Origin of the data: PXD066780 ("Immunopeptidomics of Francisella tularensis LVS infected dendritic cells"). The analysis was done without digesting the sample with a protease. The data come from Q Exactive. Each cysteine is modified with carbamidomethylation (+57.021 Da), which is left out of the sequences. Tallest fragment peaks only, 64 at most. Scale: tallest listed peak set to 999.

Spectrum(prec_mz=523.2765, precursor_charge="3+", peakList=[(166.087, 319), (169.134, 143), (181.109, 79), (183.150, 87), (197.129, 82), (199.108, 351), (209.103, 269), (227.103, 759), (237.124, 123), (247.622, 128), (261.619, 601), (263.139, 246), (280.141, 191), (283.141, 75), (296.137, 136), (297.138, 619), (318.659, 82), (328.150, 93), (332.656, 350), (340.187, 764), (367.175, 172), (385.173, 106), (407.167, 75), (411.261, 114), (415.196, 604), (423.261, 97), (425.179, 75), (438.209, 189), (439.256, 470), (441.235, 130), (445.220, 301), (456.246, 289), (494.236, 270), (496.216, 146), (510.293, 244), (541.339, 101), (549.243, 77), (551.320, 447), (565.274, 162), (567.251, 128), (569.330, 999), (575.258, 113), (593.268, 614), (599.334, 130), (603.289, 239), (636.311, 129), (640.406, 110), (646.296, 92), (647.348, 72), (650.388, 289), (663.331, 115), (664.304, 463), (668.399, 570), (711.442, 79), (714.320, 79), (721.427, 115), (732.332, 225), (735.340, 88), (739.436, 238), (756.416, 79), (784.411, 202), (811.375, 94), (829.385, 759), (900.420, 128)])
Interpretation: KTPEIVAPESAHAAF [0.99]
Modified residues: none; Calculated mass: 1566.8042 Da; Share of listed intensity explained: 59%; Protein: Sphingosine-1-phosphate lyase 1 (Sgpl1, Q8R0X7); Species: Mus musculus; Observed mass: 1566.808 Da; Residues the ladder does not order: K1-E4, S10-A11, H12-A13
Ion assignments: b(5) = 569.330; internal PEI = 340.187; y(8) = 829.385; internal PESAHA = 593.268; y(8)^2 = 415.196; b(6) = 668.399; internal PEIV = 439.256; b(5)-H2O = 551.320; y(1) = 166.087; y(4) = 445.220; b(4) = 456.246; b(6)-H2O = 650.388; internal PEIVA = 510.293; y(6) = 603.289; b(7) = 739.436; y(7) = 732.332; parent^2 = 784.411; internal AHA = 280.141; internal SAHA = 367.175; internal SAH = 296.137; internal TPEI = 441.235; y(9) = 900.420; y(2) = 237.124; b(7)-H2O = 721.427; a(6) = 640.406; internal APES = 385.173; a(5) = 541.339; y(8)-H2O = 811.375; internal TPE = 328.150; a(7) = 711.442; y(7)-H2O = 714.320; internal ESAH = 425.179